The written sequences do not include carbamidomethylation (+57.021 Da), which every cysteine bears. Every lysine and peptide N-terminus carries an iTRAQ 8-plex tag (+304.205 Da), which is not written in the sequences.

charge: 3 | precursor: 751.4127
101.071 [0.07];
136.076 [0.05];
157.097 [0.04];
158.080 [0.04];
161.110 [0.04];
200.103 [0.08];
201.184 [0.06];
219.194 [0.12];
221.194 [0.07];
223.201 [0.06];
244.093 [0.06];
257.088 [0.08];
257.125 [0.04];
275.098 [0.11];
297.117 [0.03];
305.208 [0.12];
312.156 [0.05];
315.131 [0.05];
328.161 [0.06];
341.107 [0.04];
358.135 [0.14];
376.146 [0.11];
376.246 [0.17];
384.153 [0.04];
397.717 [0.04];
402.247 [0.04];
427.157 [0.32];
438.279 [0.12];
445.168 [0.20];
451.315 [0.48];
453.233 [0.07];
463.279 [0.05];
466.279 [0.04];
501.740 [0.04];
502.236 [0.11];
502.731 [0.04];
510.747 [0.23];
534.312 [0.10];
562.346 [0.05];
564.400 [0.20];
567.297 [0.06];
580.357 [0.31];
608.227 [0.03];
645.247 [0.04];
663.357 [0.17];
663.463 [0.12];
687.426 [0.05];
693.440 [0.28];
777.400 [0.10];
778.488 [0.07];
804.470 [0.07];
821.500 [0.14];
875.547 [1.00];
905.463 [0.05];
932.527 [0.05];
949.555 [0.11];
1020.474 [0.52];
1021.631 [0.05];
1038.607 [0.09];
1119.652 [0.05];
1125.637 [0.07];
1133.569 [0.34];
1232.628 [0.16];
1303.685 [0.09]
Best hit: ASAENQDLVAQQLEK
Probability correct: 99%
Precursor mass error: -4.7 ppm; Explained intensity: 50%; Bond coverage: 14 of 14; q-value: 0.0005; Protein: Uncharacterized protein (PHATRDRAFT_44343, B7FTS5); Position in protein: 16-30
Ions assigned: 101.071 imm. Q | 200.103 int AQ | 244.093 int EN | 257.125 int QQ | 305.208 cleaved tag | 328.161 int AQQ | 358.135 int NQD | 376.246 b1 | 402.247 y4-18^2 | 451.315 y1 | 463.279 b2 | 466.279 y5-18^2 | 534.312 b3 | 562.346 y2-18 | 580.357 y2 | 663.357 b4 | 693.440 y3 | 777.400 b5 | 804.470 y4-17 | 821.500 y4 | 905.463 b6 | 932.527 y5-17 | 949.555 y5 | 1020.474 b7 | 1119.652 y7 | 1133.569 b8 | 1232.628 b9 | 1303.685 b10

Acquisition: The sample material stems from Phaeodactylum tricornutum. Conditions of this sample: material: cells. The protein sample was treated with trypsin for digestion. What were the spectra measured on? LTQ Orbitrap Velos.